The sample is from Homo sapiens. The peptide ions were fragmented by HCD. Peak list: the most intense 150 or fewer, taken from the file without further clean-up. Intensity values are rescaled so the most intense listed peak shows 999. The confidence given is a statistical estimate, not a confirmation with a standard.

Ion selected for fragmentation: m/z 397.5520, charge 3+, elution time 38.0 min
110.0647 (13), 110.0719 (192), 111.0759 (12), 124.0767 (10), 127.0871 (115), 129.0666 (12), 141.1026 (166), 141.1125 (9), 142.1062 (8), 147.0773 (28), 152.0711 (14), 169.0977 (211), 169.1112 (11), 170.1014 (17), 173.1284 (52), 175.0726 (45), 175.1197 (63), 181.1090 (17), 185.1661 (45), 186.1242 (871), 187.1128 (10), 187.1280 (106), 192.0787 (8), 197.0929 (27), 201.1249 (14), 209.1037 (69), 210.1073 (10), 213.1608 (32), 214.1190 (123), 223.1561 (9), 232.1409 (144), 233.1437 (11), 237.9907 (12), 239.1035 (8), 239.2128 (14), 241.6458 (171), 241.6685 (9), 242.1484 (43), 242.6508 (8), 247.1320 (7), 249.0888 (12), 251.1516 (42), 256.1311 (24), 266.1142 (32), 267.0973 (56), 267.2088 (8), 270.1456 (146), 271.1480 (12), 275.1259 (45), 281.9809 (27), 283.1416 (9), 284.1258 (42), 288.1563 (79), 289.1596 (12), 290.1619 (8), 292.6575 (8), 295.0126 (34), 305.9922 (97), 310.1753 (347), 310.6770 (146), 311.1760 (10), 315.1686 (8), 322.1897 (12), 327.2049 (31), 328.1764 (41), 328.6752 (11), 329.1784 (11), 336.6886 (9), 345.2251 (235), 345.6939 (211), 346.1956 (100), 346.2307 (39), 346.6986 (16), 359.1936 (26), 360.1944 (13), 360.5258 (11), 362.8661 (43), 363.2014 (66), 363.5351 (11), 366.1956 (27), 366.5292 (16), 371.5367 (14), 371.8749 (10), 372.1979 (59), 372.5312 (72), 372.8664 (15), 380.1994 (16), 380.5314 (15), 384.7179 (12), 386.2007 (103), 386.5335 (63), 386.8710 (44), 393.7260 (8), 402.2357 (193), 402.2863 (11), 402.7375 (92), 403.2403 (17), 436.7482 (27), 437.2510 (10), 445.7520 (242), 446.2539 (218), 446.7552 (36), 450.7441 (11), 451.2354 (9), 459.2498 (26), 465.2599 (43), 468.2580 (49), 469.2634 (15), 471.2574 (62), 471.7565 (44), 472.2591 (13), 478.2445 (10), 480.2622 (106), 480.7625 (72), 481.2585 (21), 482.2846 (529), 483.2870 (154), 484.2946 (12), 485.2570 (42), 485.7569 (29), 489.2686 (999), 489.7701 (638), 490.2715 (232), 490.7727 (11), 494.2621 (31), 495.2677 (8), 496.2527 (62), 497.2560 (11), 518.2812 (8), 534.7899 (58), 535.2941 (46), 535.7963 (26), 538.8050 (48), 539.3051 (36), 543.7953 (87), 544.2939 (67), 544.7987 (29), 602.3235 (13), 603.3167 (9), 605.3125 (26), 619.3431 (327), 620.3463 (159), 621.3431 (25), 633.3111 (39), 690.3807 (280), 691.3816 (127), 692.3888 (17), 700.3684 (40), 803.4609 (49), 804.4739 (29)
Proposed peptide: NVSSLAHHLGR, 0.99
Calculated mass: 1189.6316 Da
Mass error: +2.2 ppm
Protein match: Retinol dehydrogenase 11 (RDH11, Q8TC12)
Protein positions: 174-184
Organism: Homo sapiens
Measured neutral mass: 1189.634 Da
Annotated peaks: imm. H (110.07), imm. H M+1 (111.08), int. SS-CO (147.08), int. SL-CO (173.13), int. SS (175.07), y1 (175.12), int. AH-CO (181.11), a2 (186.12), a2 M+1 (187.13), b2-NH3 (197.09), int. SL (201.12), int. AH (209.10), int. AH M+1 (210.11), b2 (214.12), int. HL-CO (223.16), y2 (232.14), y2 M+1 (233.14), y4²⁺ (241.65), y4²⁺ M+1 (242.15), y4²⁺ M+2 (242.65), int. HH-CO (247.13), int. HL (251.15), int. SSL-H2O (270.15), int. SSL-H2O M+1 (271.15), int. HH (275.13), b3-H2O (283.14), b3-NH3 (284.13), int. SSL (288.16), int. SSL M+1 (289.16), y5²⁺ (310.18), y5²⁺ M+1 (310.68), y5²⁺ M+2 (311.18), int. LAH (322.19), y3 (345.23), y6²⁺ (345.69), y6²⁺ M+1 (346.20), y3 M+1 (346.23), y6²⁺ M+2 (346.70), int. SSLA (359.19), int. SSLA M+1 (360.19), y7-NH3²⁺ (393.73), y7²⁺ (402.24), y7²⁺ M+1 (402.74), y7²⁺ M+2 (403.24), y8-H2O²⁺ (436.75), y8-H2O²⁺ M+1 (437.25), y8²⁺ (445.75), y8²⁺ M+1 (446.25), y8²⁺ M+2 (446.76), int. LAHH (459.25), y4-NH3 (465.26), b9²⁺ (480.26), b9²⁺ M+1 (480.76), y4 (482.28), y4 M+1 (483.29), y4 M+2 (484.29), y9²⁺ (489.27), y9²⁺ M+1 (489.77), y9²⁺ M+2 (490.27), y9²⁺ M+3 (490.77), y10²⁺ (538.81), y10²⁺ M+1 (539.31), y5 (619.34), y5 M+1 (620.35), y6 (690.38), y6 M+1 (691.38), y6 M+2 (692.39), y7 (803.46)